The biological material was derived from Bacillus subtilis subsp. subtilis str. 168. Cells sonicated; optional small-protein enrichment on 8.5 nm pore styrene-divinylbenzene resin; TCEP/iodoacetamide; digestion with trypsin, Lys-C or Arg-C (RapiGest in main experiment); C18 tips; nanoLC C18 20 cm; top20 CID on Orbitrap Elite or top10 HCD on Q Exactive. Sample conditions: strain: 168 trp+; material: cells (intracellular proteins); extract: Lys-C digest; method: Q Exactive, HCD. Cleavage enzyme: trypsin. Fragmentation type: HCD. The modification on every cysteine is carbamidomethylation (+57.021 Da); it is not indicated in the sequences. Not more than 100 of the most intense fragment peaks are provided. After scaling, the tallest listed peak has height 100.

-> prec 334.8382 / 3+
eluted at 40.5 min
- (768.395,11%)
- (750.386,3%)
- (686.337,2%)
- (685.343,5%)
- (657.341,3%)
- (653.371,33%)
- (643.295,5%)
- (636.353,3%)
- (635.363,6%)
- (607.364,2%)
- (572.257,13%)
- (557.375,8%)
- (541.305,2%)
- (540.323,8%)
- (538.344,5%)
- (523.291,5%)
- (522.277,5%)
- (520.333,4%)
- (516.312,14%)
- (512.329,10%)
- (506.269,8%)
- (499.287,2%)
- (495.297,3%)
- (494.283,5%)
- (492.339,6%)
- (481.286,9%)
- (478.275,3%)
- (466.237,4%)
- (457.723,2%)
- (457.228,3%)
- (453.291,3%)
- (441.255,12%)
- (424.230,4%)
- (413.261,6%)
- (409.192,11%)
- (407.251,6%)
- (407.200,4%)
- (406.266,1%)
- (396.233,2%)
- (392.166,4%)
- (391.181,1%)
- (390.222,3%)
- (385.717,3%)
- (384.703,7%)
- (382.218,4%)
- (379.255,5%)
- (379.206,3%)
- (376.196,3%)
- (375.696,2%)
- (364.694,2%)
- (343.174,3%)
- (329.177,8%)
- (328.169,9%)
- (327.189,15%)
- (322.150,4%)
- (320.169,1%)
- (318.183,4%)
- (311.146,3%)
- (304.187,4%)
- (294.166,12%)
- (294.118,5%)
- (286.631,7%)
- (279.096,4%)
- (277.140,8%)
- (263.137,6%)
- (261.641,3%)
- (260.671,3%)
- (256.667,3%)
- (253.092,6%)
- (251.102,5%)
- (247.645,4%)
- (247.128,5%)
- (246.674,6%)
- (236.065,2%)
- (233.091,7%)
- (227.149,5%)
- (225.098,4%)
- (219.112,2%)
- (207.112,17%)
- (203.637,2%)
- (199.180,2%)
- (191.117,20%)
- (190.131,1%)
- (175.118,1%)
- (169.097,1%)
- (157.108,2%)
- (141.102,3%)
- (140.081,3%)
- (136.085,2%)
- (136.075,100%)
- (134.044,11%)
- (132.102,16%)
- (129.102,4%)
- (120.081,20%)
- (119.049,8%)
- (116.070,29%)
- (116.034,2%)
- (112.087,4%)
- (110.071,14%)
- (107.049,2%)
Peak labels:
y1+	134.044
y2+	247.128
y4+	516.312
y5+	653.371
y5++	327.189
y6+	768.395
y6++	384.703
y7++	466.237
b5+	643.295
b5++	322.150
y1-H2O+	116.034
y4-NH3+	499.287
y5-H2O+	635.363
y5-H2O++	318.183
y6-H2O+	750.386
y6-H2O++	375.696
y7-H2O++	457.228
y7-NH3++	457.723
a2+	207.112
internal HRI	407.251
internal DHR	409.192
internal HRIL	520.333
internal DHRI	522.277
internal YDHR	572.257
H immonium	110.071
R-NH3 immonium	112.087
Y immonium	136.075
Candidates:
- AYDHRILD 99%
PTMs: none; Backbone bonds with an ion: 7 of 7; Source protein: Small ribosomal subunit protein uS10 (rpsJ, P21471); Position in protein: 12-19; Order taken from the database: none